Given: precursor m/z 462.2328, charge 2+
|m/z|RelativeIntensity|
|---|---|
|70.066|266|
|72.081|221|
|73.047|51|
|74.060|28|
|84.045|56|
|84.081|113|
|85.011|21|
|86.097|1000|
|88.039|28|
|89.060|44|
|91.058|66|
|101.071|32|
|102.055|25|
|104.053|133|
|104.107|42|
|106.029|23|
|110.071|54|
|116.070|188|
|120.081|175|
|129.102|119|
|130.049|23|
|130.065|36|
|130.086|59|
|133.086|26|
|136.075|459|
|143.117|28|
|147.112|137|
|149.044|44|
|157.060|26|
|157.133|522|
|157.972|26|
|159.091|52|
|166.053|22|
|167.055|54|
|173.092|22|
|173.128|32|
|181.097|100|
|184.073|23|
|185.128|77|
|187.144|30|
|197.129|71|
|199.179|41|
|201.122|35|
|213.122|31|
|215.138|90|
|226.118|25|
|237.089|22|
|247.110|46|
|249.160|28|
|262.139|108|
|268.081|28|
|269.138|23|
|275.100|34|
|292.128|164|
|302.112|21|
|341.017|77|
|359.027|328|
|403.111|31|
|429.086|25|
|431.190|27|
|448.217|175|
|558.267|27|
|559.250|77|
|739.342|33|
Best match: ALYQWDK, 0.45 / another sequence or form, 0.55
Interpreted peaks:
147.112	y(1)
262.139	y(2)
448.217	y(3)
739.342	y(5)
185.128	b(2)
129.102	y(1)-H2O
130.086	y(1)-NH3
431.190	y(3)-NH3
558.267	y(4)-H2O
559.250	y(4)-NH3
157.133	a(2)
292.128	int YQ
302.112	int WD
84.045	imm(Q-NH3)
84.081	imm(K-NH3)
86.097	imm(L/I)
88.039	imm(D)
101.071	imm(Q)
136.075	imm(Y)
159.091	imm(W)

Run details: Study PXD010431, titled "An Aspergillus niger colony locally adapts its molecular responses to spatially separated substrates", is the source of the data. The biological material was derived from Aspergillus niger. Digest: trypsin. Measured on Q Exactive.